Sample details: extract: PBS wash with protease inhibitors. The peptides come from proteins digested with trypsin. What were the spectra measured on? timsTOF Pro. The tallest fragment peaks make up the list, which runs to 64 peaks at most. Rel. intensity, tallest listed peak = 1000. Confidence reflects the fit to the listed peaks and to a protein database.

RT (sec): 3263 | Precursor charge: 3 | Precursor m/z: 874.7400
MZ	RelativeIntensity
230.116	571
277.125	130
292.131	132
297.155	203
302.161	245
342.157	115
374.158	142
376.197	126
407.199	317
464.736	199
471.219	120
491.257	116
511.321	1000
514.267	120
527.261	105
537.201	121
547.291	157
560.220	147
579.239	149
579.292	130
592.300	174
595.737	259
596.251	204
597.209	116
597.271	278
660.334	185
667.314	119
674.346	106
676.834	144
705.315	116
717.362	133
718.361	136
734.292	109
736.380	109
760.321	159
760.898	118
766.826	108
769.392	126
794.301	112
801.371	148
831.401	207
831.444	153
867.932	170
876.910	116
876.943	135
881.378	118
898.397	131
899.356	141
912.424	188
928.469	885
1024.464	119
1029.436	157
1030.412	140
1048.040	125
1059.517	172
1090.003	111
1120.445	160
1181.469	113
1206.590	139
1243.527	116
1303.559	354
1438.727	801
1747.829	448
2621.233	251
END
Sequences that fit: unidentified